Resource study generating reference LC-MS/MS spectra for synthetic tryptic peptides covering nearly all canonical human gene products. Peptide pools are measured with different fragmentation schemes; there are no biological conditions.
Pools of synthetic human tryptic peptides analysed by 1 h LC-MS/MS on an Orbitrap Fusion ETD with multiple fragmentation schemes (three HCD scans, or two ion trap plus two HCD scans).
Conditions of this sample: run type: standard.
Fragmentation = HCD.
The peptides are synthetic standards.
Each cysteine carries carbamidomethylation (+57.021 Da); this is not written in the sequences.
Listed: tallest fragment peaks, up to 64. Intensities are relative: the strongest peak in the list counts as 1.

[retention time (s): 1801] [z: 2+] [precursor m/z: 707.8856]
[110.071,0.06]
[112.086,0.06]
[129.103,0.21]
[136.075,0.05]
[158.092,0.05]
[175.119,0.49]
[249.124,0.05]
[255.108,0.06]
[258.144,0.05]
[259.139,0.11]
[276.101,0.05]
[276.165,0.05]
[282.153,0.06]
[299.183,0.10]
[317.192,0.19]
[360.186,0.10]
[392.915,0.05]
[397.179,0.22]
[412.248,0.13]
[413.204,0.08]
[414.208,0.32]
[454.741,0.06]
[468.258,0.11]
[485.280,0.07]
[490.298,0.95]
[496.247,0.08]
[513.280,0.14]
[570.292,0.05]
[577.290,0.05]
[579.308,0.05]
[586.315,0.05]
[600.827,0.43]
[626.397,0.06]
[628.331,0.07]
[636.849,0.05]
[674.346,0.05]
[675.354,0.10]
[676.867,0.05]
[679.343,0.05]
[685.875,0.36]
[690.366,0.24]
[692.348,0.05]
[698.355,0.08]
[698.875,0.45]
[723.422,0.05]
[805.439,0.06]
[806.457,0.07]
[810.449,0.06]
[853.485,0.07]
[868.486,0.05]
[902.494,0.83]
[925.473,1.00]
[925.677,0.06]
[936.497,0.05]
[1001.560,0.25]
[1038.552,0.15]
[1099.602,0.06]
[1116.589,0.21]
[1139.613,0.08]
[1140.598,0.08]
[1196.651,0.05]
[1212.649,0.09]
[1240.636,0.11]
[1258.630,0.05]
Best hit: AARDVPLSDLTTR
Certainty: 99%
Runners-up: nothing close
Modifications: none
Molecular formula: C59H103N19O21
Monoisotopic mass: 1413.7576 Da
Matched intensity: 67%
Annotated peaks: 175.119 [y1], 276.165 [y2], 490.298 [y4], 692.348 [y6], 805.439 [y7], 902.494 [y8], 1001.560 [y9], 1116.589 [y10], 636.849 [y11^2], 299.183 [b3], 414.208 [b4], 513.280 [b5], 723.422 [b7], 810.449 [b8], 925.473 [b9], 1038.552 [b10], 1139.613 [b11], 1240.636 [b12], 158.092 [y1-17], 259.139 [y2-17], 360.186 [y3-17], 674.346 [y6-18], 628.331 [y11-17^2], 282.153 [b3-17], 397.179 [b4-17], 496.247 [b5-17], 485.280 [a5], 698.875 [prec-18^2], 413.204 [PLSD internal], 468.258 [RDVP internal], 112.086 [R-17 immonium]